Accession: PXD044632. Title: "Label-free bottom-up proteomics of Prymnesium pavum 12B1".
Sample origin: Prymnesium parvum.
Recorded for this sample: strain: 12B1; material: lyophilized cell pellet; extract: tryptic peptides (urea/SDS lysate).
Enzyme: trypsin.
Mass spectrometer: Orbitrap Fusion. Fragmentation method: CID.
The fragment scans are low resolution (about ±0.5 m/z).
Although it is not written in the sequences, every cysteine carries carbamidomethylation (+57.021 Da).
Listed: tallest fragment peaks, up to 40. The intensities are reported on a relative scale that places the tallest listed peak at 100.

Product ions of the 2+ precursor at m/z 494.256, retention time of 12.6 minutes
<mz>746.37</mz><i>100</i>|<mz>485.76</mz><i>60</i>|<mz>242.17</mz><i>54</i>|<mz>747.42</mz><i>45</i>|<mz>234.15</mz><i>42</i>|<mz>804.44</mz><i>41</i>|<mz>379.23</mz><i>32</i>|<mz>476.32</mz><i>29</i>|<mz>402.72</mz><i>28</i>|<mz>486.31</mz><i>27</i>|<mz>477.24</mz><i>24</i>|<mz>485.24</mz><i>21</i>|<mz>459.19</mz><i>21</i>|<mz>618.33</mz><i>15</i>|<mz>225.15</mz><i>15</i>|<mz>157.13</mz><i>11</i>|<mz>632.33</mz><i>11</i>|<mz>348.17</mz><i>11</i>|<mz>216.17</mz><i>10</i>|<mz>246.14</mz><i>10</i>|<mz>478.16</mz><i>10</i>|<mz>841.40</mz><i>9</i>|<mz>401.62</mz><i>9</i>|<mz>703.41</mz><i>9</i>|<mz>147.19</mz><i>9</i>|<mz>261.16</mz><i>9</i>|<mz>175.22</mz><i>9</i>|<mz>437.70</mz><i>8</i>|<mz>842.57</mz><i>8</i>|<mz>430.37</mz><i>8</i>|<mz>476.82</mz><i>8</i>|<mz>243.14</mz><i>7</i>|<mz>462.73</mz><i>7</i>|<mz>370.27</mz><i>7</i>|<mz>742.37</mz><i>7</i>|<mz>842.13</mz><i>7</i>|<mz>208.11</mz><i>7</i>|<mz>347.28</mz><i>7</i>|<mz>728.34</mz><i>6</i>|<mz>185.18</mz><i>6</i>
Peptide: LQQDEQVK
Est. probability: 99%
Chemical formula: C41H70N12O16; Explained intensity: 37%; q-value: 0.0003; Order not fixed by the main ion series: D4-Q6
Marked peaks:
ion	m/z
y1	147.19
y2	246.14
y5	618.33
y6	746.37
y7++	437.70
b2	242.17
b3	370.27
b6	742.37
b7	841.40
y6-H2O	728.34
b2-NH3	225.15
y6 iso1	747.42